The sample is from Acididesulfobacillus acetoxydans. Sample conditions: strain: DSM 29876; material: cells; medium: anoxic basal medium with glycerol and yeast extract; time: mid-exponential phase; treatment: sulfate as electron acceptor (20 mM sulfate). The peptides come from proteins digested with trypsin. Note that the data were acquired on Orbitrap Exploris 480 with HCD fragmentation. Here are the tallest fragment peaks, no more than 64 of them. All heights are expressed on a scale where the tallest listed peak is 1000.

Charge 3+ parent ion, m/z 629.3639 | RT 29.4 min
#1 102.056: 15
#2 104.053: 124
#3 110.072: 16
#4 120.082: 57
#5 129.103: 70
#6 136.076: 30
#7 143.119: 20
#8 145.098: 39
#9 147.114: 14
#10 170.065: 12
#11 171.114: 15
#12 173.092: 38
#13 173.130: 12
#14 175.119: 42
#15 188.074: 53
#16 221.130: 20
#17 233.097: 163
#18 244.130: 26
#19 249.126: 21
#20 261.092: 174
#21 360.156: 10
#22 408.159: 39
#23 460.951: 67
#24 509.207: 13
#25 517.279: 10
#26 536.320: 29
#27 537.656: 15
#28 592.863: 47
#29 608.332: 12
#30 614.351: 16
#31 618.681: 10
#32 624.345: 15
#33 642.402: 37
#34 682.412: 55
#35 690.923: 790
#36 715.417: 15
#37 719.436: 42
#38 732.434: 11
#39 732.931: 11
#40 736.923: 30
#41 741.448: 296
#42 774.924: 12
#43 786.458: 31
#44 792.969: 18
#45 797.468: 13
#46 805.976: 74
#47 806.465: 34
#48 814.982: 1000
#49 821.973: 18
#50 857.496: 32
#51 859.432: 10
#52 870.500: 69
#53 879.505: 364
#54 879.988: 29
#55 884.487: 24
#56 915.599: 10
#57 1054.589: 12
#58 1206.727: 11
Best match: TAAAVEDELAQLKASLKK
How sure: very likely, 90%
Other possibilities: nothing close
Mods: none; Formula: C82H144N22O28; Intensity explained: 8%; Source protein: PspA/IM30 family (DEACI_2451, A0A8S0WGD1); Location: 220-237; Order not fixed by the main ion series: T1-A2, E6-A10, Q11-K17
Peak assignments:
  102.056 imm(E)
  129.103 y(1)-18
  145.098 a(2)
  147.114 y(1)
  173.092 b(2)
  244.130 b(3)
  736.923 y(13)^2+
  786.458 y(14)^2+
  821.973 y(15)^2+
  857.496 y(16)^2+
  915.599 y(8)